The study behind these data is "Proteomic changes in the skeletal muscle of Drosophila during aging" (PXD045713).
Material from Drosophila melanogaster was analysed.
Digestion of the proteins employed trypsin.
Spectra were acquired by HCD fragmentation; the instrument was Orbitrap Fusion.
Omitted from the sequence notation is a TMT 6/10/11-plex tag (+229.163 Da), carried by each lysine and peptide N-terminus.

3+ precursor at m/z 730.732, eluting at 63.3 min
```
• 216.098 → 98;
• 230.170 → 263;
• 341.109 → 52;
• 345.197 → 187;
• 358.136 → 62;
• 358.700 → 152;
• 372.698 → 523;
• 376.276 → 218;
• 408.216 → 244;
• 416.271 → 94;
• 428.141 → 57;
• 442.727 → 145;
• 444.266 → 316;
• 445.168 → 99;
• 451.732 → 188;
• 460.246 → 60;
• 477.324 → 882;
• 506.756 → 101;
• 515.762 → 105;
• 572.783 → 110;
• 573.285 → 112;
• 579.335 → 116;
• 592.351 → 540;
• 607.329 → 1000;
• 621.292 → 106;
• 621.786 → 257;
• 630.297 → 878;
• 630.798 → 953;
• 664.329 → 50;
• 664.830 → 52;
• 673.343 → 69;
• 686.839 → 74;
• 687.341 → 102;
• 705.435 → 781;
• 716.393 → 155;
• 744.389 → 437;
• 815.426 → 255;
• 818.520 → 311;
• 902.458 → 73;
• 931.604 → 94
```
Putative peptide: DVYHASQNDLILDTK (secure)
Elemental formula: C91[13C]8H158N22[15N]2O31
Calculated mass: 2189.1734 Da
Bond coverage: 14 of 14
From protein: Stretchin-Mlck, isoform R (Strn-Mlck, A1ZA73)
Position in protein: 823-837
Organism: Drosophila melanogaster
Residues the ladder does not order: none
Labelled peaks: 607.329 [b3], 630.798 [b9^2+i], 477.324 [y2], 630.297 [b9^2], 705.435 [y4], 592.351 [y3], 372.698 [b4^2], 744.389 [b4], 444.266 [b2], 818.520 [y5], 230.170 [intact tag], 621.786 [b9-NH3^2], 815.426 [b5], 408.216 [b5^2], 376.276 [y1], 451.732 [b6^2], 345.197 [b1], 716.393 [a4], 442.727 [b6-H2O^2], 579.335 [a3], 573.285 [b8^2+i], 572.783 [b8^2], 621.292 [b9-H2O^2], 515.762 [b7^2], 687.341 [b10^2+i], 506.756 [b7-H2O^2], 445.168 [int(SQND)], 216.098 [int(SQ)], 931.604 [y6], 416.271 [a2], 686.839 [b10^2], 902.458 [b6], 358.136 [int(QND)]